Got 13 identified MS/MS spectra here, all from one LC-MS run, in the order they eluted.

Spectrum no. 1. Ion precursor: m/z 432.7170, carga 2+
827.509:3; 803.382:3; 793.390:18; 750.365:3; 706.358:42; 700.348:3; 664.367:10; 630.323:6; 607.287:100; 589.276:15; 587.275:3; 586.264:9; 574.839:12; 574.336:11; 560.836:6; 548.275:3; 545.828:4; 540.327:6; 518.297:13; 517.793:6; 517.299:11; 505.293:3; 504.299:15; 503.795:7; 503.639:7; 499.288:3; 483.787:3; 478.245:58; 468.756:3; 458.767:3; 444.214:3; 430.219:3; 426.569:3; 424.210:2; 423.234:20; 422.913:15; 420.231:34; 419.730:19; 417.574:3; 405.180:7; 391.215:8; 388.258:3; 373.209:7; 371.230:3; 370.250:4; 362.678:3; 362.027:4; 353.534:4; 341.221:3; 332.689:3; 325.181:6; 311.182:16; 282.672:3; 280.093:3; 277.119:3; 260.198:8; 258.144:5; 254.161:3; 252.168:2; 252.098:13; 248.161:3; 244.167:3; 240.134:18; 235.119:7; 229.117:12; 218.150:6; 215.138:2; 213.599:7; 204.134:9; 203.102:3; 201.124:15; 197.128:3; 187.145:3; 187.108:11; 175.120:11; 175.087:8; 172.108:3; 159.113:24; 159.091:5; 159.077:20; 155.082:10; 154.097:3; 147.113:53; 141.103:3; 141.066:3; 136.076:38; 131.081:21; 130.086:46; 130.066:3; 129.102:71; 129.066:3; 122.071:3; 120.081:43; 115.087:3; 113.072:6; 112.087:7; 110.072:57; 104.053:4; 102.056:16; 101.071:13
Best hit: ASVESCIR
Confidence: almost certain
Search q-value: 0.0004
Matched peaks: immonium E 102.056 | immonium R-17 112.087 | a2 131.081 | b2-18 141.066 | b2 159.077 | y1 175.120 | b3-18 240.134 | b3 258.144 | y3 391.215 | y4 478.245 | y5-18 589.276 | y5 607.287 | y6 706.358 | y7 793.390

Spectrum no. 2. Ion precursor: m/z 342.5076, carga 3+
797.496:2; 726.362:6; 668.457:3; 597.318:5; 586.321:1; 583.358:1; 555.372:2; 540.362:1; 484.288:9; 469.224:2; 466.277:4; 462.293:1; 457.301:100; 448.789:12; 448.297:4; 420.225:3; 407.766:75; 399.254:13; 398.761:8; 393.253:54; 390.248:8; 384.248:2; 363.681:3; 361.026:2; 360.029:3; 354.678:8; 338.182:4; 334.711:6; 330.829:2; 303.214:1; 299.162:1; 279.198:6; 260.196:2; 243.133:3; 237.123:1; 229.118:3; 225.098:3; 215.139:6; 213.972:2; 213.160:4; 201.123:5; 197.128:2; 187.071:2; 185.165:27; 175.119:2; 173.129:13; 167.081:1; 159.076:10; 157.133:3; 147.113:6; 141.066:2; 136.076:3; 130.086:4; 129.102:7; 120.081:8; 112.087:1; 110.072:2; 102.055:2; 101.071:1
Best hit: DALEMYRK
Confidence: highly likely
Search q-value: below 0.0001 | Source protein: Diacylglycerol kinase iota (Dgki, D3YWQ0) | Location: 411-418
Matched peaks: immonium E 102.055 | immonium R-17 112.087 | y1-18 129.102 | y1-17 130.086 | immonium Y 136.076 | y1 147.113 | a2 159.076 | b2 187.071 | y4^2 299.162 | y2 303.214 | y5-18^2 354.678 | y5^2 363.681 | y6^2 420.225 | y3 466.277 | y4 597.318 | y5 726.362

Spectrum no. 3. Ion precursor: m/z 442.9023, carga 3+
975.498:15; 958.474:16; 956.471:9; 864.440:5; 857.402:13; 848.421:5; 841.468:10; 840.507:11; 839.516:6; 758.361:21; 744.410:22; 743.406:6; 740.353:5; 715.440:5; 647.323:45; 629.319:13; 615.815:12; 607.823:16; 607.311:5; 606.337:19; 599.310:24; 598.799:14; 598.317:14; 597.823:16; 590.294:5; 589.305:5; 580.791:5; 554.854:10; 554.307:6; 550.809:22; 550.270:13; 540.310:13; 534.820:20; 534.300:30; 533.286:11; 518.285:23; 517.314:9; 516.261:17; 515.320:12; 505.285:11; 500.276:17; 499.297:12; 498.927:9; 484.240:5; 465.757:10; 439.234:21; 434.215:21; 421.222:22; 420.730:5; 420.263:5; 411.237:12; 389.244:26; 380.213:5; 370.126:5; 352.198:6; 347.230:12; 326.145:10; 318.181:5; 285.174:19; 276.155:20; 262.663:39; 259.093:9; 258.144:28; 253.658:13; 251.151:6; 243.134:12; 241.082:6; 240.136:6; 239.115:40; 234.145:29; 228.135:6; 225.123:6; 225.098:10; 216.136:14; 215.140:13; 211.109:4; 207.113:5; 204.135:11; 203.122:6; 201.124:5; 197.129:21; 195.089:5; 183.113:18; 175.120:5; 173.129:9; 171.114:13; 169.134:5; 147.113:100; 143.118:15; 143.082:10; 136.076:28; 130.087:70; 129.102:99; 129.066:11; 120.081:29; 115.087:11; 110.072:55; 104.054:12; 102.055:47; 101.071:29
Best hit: LTHSLQEELEK
Confidence: almost certain
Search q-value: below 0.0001 | Source protein: Dystonin (Dst, Q91ZU6) | Location: 3843-3853
Matched peaks: immonium Q 101.071 | immonium E 102.055 | immonium H 110.072 | y1-18 129.102 | y1-17 130.087 | y1 147.113 | b2-18 197.129 | b4-18^2 211.109 | b2 215.140 | y2-18 258.144 | y2 276.155 | THS internal 326.145 | b3 352.198 | y3 389.244 | a4 411.237 | b4-18 421.222 | b4 439.234 | y4-18 500.276 | y4 518.285 | b5-18 534.300 | y10-17^2 598.799 | y10^2 607.311 | y5-18 629.319 | y5 647.323 | y6-17 758.361 | y8-17 958.474 | y8 975.498

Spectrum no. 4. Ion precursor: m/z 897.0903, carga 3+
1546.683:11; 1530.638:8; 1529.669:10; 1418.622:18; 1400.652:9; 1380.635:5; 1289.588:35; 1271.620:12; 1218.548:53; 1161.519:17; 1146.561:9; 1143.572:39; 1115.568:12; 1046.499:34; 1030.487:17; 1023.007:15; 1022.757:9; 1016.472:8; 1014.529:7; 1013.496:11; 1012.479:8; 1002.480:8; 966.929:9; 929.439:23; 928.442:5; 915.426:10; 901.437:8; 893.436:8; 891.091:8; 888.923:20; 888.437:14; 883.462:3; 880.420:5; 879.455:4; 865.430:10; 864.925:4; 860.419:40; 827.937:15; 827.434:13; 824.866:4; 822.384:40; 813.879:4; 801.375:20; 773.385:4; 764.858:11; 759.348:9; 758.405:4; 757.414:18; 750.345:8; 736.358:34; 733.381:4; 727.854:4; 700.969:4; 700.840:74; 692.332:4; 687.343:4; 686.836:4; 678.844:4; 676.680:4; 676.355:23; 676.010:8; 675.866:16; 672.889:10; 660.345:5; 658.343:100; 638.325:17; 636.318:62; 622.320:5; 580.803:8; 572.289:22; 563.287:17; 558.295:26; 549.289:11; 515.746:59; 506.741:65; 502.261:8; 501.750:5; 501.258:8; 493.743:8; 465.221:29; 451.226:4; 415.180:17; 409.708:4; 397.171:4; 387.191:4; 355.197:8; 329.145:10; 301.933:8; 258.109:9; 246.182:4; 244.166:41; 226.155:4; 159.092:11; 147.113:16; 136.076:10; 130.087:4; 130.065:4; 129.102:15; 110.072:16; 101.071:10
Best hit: SAWRHYQTIQEAGDWCVPSTEPK
Confidence: almost certain
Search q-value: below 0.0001 | Source protein: [Pyruvate dehydrogenase (acetyl-transferring)] kinase isozyme 2, mitochondrial (Pdk2, Q9JK42) | Location: 377-399
Matched peaks: immonium Q 101.071 | immonium H 110.072 | y1-18 129.102 | y1-17 130.087 | immonium Y 136.076 | y1 147.113 | immonium W 159.092 | y2-18 226.155 | y2 244.166 | QE internal 258.109 | QEA internal 329.145 | y3-18 355.197 | PSTE internal 415.180 | b7^2 465.221 | b4 501.258 | b8-18^2 506.741 | b8^2 515.746 | b9-18^2 563.287 | b9^2 572.289 | b10^2 636.318 | b5 638.325 | y6 658.343 | b11-17^2 692.332 | b11^2 700.840 | b12-17^2 727.854 | b12^2 736.358 | y7 757.414 | a6 773.385 | b6 801.375 | b14-17^2 813.879 | b14^2 822.384 | y8 860.419 | precursor-18^3 891.091 | b15^2 915.426 | b7 929.439 | b16^2 966.929 | b8-18 1012.479 | b17^2 1016.472 | b8 1030.487 | y9 1046.499 | a9 1115.568 | b9 1143.572 | y10 1161.519 | y11 1218.548 | b10 1271.620 | y12 1289.588 | y13 1418.622 | y14-17 1529.669 | y14 1546.683

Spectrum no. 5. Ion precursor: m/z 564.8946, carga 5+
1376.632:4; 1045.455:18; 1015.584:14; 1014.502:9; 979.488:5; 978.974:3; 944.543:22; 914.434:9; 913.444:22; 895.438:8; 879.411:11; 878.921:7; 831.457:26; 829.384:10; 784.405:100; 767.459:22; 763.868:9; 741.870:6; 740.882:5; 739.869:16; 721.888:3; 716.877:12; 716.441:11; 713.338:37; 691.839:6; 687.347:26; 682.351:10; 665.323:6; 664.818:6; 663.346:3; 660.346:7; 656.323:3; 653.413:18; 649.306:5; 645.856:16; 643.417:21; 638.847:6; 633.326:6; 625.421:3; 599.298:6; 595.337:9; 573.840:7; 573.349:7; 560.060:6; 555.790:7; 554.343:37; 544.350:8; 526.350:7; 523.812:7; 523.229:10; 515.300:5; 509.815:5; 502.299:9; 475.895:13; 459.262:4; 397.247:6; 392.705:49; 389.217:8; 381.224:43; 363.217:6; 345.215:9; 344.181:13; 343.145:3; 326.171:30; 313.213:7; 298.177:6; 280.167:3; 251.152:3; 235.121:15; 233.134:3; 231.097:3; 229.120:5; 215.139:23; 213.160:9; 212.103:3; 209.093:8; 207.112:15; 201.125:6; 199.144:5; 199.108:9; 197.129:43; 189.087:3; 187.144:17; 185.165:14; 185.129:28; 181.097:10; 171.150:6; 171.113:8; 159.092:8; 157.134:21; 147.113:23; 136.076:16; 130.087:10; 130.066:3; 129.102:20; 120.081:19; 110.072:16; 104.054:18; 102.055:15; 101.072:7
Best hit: IRVNAVNPTVVMTPMGRTNWSDPHK
Confidence: almost certain
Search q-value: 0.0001 | Source protein: L-xylulose reductase (Dcxr, Q91X52) | Location: 172-196
Matched peaks: immonium M 104.054 | immonium H 110.072 | y1-18 129.102 | y1-17 130.087 | y1 147.113 | immonium W 159.092 | PTV-18 internal 280.167 | PTV internal 298.177 | y3-18 363.217 | y3 381.224 | PTVV internal 397.247 | y12^3 475.895 | b10-18^2 523.812 | a5 526.350 | b5 554.343 | b11-18^2 573.349 | b11-17^2 573.840 | y10^2 599.298 | a6 625.421 | b6 653.413 | y11^2 664.818 | y11^2 M+1 665.323 | y12^2 713.338 | y13^2 763.868 | b7 767.459 | y14^2 829.384 | y15^2 878.921 | y17^2 978.974

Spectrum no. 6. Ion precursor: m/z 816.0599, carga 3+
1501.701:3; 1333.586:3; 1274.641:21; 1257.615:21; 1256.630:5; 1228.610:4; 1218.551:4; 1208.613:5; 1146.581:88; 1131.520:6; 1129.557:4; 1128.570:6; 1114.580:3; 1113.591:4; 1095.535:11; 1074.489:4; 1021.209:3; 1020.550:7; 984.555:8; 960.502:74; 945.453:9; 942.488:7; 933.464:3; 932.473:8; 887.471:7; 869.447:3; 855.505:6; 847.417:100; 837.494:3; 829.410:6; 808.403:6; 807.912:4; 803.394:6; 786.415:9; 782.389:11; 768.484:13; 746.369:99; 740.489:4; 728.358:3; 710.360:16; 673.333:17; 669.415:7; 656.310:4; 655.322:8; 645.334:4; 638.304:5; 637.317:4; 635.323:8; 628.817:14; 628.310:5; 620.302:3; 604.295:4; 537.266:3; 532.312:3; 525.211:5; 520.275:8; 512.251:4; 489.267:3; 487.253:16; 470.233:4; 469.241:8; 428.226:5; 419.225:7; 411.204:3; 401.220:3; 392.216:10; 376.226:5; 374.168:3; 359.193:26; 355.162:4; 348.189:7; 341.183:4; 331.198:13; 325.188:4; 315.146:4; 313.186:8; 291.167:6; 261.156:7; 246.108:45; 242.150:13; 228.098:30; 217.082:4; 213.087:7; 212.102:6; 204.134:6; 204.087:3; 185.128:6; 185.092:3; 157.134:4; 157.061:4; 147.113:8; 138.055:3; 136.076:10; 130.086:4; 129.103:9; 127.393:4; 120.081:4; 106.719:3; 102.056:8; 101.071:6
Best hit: ALRITNVSEEDSGEYFCLASNK
Confidence: almost certain
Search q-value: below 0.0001 | Source protein: Neurofascin (Nfasc, Q810U3) | Location: 300-321
Matched peaks: immonium E 102.056 | immonium F 120.081 | y1-18 129.103 | y1-17 130.086 | immonium Y 136.076 | y1 147.113 | a2 157.134 | b2 185.128 | y2 261.156 | y3 348.189 | b7-17^2 376.226 | y4-18 401.220 | y4 419.225 | y5 532.312 | y6 635.323 | b6 669.415 | b7 768.484 | y7 782.389 | b8-18 837.494 | b8 855.505 | y8 945.453 | b9 984.555 | y9 1074.489 | b10 1113.591 | y10 1131.520 | y11 1218.551 | b11 1228.610 | y12 1333.586 | b14 1501.701
Probably mixed in: SSALQWLTPEQTSGK/2 at m/z 816.92, with y2 204.134 | b3 246.108 | y3 291.167 | b4 359.193 | y4 392.216 | b5 487.253 | y5 520.275 | b6 673.333 | y7 746.369 | b7 786.415 | y8 847.417 | b8 887.471 | y9 960.502 | y10 1146.581 | y11 1274.641

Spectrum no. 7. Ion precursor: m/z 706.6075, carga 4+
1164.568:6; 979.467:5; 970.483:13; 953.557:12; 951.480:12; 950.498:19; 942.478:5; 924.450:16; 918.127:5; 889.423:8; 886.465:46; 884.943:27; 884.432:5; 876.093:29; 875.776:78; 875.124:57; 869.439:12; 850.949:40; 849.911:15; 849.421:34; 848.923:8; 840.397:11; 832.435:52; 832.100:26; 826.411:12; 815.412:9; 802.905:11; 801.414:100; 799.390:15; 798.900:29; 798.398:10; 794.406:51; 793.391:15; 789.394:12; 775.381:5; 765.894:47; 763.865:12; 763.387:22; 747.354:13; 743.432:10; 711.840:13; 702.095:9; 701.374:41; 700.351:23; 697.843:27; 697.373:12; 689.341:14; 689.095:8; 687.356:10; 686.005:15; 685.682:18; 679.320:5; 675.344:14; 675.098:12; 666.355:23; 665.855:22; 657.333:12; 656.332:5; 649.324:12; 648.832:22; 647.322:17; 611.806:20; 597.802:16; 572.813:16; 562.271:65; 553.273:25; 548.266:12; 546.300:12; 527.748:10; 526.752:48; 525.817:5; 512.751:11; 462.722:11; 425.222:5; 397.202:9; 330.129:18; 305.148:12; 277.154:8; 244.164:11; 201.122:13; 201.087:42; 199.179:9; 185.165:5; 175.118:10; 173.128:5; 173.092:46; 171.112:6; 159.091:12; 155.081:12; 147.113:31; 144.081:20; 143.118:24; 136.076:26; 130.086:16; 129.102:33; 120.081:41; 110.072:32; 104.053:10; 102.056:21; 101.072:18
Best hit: AEEIGRHMQAVAEAWAQLQGSSAARR
Confidence: almost certain
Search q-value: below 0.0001 | Source protein: Spectrin beta chain (Sptbn2, Q68FG2) | Location: 1875-1900
Matched peaks: immonium Q 101.072 | immonium E 102.056 | immonium M 104.053 | immonium H 110.072 | IG-28 internal 143.118 | immonium W 159.091 | IG internal 171.112 | a2 173.092 | y1 175.118 | b2 201.087 | b3 330.129 | b7^2 397.202 | b8^2 462.722 | b9^2 526.752 | b10-18^2 553.273 | b10^2 562.271 | y11^2 572.813 | b11^2 611.806 | b12^2 647.322 | b6 656.332 | y12-17^2 657.333 | y12^2 665.855 | y12^2 M+1 666.355 | y7-17 687.356 | y13^2 701.374 | precursor-18^4 702.095 | b13^2 711.840 | b14^2 747.354 | y14^2 765.894 | b7-18 775.381 | b7 793.391 | y22^3 794.406 | y15^2 801.414 | y8-17 815.412 | y23^3 832.100 | y8 832.435 | b15^2 840.397 | y16^2 850.949 | y24^3 875.124 | y17^2 886.465 | y25^3 918.127 | b8 924.450 | y18^2 950.498

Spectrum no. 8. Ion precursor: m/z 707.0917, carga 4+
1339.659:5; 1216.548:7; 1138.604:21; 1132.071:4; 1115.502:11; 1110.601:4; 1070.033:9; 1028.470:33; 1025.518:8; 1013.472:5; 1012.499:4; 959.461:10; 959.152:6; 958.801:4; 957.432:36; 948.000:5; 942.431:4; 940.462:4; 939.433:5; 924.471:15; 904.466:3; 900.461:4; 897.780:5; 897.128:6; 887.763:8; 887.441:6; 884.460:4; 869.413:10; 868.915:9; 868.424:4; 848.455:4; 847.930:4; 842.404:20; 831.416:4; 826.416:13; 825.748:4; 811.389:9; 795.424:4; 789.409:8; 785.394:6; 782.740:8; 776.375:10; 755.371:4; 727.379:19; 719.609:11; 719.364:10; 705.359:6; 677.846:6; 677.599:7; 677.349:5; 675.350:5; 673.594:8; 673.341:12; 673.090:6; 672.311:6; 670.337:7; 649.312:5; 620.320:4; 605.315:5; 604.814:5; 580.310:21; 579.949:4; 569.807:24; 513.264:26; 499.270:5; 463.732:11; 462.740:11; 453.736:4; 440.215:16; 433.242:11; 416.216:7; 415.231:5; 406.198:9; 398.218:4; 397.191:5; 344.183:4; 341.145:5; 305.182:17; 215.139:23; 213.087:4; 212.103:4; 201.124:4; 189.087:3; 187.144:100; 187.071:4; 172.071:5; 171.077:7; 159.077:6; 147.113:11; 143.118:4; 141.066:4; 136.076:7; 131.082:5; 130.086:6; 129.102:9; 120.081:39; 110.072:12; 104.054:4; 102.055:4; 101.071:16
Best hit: NGSEADIDESLYSRQLYVLGHEAMK
Confidence: highly likely
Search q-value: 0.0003 | Source protein: Ubiquitin-like modifier-activating enzyme 1 (Uba1, Q02053) | Location: 44-68
Matched peaks: immonium Q 101.071 | immonium E 102.055 | immonium M 104.054 | immonium H 110.072 | y1-18 129.102 | y1-17 130.086 | immonium Y 136.076 | y1 147.113 | b2 172.071 | y6 672.311 | y17^3 675.350 | y7 785.394 | y14^2 847.930 | y8 884.460 | y15^2 904.466 | y16^2 948.000 | y17^2 1012.499 | y18^2 1070.033

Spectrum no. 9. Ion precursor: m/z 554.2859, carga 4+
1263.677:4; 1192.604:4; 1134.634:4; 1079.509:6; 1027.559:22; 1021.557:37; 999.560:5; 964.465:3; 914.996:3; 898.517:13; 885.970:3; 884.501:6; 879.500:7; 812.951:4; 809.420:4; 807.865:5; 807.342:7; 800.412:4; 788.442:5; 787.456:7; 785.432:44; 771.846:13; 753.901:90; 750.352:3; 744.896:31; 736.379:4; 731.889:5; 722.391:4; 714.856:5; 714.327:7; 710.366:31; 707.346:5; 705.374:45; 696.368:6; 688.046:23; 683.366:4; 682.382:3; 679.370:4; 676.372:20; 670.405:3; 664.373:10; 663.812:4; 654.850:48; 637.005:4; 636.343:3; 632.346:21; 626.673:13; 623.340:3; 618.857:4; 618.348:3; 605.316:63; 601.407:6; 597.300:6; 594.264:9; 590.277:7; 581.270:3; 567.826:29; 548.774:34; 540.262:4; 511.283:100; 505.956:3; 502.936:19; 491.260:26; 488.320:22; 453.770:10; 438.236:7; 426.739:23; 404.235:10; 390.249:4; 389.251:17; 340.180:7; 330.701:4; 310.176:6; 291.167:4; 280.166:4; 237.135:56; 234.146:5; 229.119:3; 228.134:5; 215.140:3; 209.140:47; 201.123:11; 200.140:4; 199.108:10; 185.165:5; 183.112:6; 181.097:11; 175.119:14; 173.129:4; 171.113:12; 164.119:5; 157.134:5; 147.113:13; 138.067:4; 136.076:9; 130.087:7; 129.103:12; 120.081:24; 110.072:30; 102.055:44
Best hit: DPEDHRTLSQFTDALVTIR
Confidence: highly likely
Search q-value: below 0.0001 | Source protein: [Pyruvate dehydrogenase (acetyl-transferring)] kinase isozyme 2, mitochondrial (Pdk2, Q9JK42) | Location: 102-120
Matched peaks: immonium E 102.055 | immonium H 110.072 | immonium F 120.081 | y1 175.119 | y3 389.251 | y4 488.320 | b10-18^2 581.270 | b10^2 590.277 | y5 601.407 | b11^2 663.812 | y12^2 682.382 | b12^2 714.327 | b13^2 771.846 | y7 787.456 | y15^2 879.500 | b8 964.465

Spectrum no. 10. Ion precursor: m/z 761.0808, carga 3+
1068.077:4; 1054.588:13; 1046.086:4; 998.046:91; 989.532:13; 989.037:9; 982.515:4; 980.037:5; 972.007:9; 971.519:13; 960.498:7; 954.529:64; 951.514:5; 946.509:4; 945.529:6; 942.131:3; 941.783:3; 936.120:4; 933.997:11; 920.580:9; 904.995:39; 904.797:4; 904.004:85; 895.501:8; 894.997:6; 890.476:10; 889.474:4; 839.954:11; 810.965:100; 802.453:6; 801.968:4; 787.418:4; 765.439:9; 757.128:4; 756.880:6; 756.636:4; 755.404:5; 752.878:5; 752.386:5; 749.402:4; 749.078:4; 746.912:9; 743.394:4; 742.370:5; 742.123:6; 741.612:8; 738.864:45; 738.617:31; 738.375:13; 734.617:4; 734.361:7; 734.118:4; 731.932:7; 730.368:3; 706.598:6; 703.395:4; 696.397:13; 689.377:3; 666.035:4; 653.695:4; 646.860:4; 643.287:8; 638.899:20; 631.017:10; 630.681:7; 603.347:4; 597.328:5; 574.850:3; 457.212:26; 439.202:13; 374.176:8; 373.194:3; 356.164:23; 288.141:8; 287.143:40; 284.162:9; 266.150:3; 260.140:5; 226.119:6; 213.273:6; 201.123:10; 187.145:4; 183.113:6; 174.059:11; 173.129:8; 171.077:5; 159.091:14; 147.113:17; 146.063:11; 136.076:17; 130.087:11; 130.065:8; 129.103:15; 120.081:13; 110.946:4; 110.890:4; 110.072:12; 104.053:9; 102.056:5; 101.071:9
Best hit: [+42.0106]-MLSTWTGADISRPPARIPAAK
Confidence: almost certain
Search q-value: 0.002 | Source protein: Transporter (Slc6a1, A0A991EPK0) | Location: 1-21
Matched peaks: immonium M 104.053 | y1-18 129.103 | y1-17 130.087 | a1 146.063 | y1 147.113 | immonium W 159.091 | b1 174.059 | y2-17 201.123 | PPA internal 266.150 | b2 287.143 | b3-18 356.164 | b3 374.176 | b4-18 457.212 | y12^2 638.899 | b5-18 643.287 | y20^3 703.395 | y14^2 731.932 | precursor-17^3 755.404 | y16-18^2 801.968 | y16-17^2 802.453 | y16^2 810.965 | y17-18^2 894.997 | y17-17^2 895.501 | y17^2 904.004 | y9 920.580 | y18-18^2 945.529 | y18^2 954.529 | y19-18^2 989.037 | y19-17^2 989.532 | y19^2 998.046 | y20^2 1054.588

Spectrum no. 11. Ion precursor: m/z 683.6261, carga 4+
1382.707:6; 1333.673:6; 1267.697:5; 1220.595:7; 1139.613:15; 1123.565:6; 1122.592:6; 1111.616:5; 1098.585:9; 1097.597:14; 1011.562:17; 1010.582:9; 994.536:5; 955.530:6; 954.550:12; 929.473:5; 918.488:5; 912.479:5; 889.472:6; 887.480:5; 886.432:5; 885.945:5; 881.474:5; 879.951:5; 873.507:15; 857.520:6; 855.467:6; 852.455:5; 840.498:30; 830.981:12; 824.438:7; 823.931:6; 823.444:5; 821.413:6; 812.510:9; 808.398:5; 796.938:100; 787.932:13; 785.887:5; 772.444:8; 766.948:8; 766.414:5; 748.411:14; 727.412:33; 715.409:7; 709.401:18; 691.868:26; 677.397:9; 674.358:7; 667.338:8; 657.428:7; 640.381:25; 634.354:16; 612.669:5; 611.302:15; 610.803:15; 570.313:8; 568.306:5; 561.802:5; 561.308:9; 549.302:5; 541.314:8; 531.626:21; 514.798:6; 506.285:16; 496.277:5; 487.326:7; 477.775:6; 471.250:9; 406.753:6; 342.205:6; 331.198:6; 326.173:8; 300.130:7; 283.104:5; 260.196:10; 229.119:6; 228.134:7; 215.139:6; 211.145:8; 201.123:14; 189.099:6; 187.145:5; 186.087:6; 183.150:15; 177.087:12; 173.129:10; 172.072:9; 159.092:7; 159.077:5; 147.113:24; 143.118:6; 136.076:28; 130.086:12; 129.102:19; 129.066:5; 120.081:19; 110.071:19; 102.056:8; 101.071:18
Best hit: VGDRIVSINGQPLDGLSHTDAVNLLK
Confidence: almost certain
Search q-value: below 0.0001 | Source protein: InaD-like protein (Patj, Q63ZW7) | Location: 1756-1781
Matched peaks: immonium Q 101.071 | immonium H 110.071 | a2 129.102 | y1-17 130.086 | y1 147.113 | NG internal 172.072 | SI-28 internal 173.129 | PL-28 internal 183.150 | GQ internal 186.087 | y3^2 187.145 | SI internal 201.123 | PL internal 211.145 | IN internal 228.134 | LD internal 229.119 | y2 260.196 | NGQ internal 300.130 | PLD internal 326.173 | b9^2 477.775 | y4 487.326 | PLDGL internal 496.277 | b10^2 506.285 | y15^3 531.626 | b5 541.314 | y10^2 549.302 | b11-18^2 561.308 | b11-17^2 561.802 | b11^2 570.313 | y12^2 634.354 | b6 640.381 | y6 657.428 | y13^2 691.868 | b7-18 709.401 | b7 727.412 | y14^2 748.411 | y7 772.444 | y15-18^2 787.932 | y15^2 796.938 | b8 840.498 | b17-18^2 852.455 | y8 873.507 | y17^2 889.472 | b9 954.550 | b10-17 994.536 | y9 1010.582 | b10 1011.562 | y10 1097.597 | b11-17 1122.592 | b11 1139.613 | y12 1267.697 | y13 1382.707

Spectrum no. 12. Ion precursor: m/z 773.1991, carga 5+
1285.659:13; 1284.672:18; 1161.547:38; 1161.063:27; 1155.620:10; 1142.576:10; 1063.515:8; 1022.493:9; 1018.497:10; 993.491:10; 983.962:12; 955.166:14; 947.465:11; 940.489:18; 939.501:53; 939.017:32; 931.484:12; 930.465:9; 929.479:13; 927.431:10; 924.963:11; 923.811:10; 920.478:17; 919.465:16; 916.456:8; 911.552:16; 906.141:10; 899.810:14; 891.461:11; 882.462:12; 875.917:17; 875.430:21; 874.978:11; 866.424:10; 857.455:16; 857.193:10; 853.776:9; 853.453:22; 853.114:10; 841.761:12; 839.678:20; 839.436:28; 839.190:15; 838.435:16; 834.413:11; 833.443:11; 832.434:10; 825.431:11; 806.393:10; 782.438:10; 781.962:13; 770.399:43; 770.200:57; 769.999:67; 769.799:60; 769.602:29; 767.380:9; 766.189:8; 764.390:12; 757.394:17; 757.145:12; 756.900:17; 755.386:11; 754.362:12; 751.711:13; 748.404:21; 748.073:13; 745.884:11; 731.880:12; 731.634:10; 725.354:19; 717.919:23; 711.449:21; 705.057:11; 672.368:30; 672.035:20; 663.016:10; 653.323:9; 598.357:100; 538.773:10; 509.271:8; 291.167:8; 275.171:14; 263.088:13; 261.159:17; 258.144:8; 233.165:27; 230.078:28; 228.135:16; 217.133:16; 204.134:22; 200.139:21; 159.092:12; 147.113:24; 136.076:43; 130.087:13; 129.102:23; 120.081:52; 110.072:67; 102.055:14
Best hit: FFLRYRPLILDQWQHVELSDGTAHTITDAYAGK
Confidence: almost certain
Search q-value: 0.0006 | Source protein: Ciliary neurotrophic factor receptor subunit alpha (Cntfr, O88507) | Location: 242-274
Matched peaks: immonium E 102.055 | immonium H 110.072 | immonium F 120.081 | y1-18 129.102 | y1-17 130.087 | immonium Y 136.076 | y1 147.113 | immonium W 159.092 | y2 204.134 | y3-17 258.144 | y3 275.171 | y5 509.271 | y10^2 538.773 | y13^2 653.323 | b15^3 672.035 | b15^3 M+1 672.368 | b16^3 705.057 | b11^2 717.919 | y7 725.354 | b17^3 748.073 | b17^3 M+1 748.404 | y15^2 754.362 | y21^3 767.380 | precursor-18^5 769.602 | precursor-17^5 769.799 | precursor-17^5 M+1 769.999 | precursor-17^5 M+2 770.200 | precursor-17^5 M+3 770.399 | y8 838.435 | b20^3 853.114 | b20^3 M+1 853.453 | y17-18^2 866.424 | b13^2 874.978 | y17^2 875.430 | y18-17^2 916.456 | y18^2 924.963 | b23^3 929.479 | b14^2 939.017 | y19^2 993.491

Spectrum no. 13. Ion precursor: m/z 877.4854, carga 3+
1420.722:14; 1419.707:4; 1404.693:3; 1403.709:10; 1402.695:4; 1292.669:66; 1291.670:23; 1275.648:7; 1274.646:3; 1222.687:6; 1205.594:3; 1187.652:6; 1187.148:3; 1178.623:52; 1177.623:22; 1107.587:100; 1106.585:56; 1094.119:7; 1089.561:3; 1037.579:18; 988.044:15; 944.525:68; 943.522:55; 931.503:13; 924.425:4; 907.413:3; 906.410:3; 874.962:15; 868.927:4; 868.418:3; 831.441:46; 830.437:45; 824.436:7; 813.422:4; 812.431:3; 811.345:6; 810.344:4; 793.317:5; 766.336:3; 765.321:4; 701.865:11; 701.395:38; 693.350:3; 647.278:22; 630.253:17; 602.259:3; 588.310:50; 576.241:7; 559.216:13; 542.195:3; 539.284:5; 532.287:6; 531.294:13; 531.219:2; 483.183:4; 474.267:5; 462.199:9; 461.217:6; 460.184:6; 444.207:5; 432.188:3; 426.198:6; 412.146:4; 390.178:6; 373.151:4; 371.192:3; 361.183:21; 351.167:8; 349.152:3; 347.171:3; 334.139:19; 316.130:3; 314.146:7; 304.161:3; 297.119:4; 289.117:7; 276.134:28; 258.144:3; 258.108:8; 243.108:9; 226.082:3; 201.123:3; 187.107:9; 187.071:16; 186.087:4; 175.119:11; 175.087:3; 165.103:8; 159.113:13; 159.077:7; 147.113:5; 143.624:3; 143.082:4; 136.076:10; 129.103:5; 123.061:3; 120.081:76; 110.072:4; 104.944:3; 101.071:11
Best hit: SVAGEIVLITGAGHGIGRLTAYEFAK
Confidence: highly likely
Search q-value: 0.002 | Source protein: Estradiol 17-beta-dehydrogenase 11 (Hsd17b11, Q9EQ06) | Location: 33-58
Matched peaks: immonium H 110.072 | immonium F 120.081 | y1-18 129.103 | immonium Y 136.076 | y1 147.113 | a2 159.113 | GAG internal 186.087 | b2 187.107 | y2-17 201.123 | AGE internal 258.108 | b3 258.144 | AGEI internal 371.192 | b5-18 426.198 | b5 444.207 | b6-18 539.284 | y16^2 824.436 | y17^2 874.962 | y18^2 931.503 | b20-17^2 943.522 | y19^2 988.044 | y20^2 1037.579 | y21^2 1094.119 | y23-17^2 1178.623 | y23^2 1187.148 | y23^2 M+1 1187.652
Probably mixed in: DAFQNAYLELGGLGER/2 at m/z 876.94, with y1 175.119 | b2 187.071 | y2 304.161 | b3 334.139 | y3 361.183 | b4 462.199 | y4 474.267 | b5 576.241 | y6 588.310 | b6 647.278 | y7 701.395 | b7 810.344 | y8 830.437 | y10 1106.585 | y11 1177.623 | y12 1291.670

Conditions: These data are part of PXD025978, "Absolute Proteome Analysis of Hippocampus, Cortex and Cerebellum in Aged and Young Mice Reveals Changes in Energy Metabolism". The sample material stems from Mus musculus. Recorded for this sample: strain: C57BL/10J; extract: SDS lysate, MED FASP LysC and trypsin digest. Protease used: trypsin. These are HCD spectra acquired on Q Exactive HF.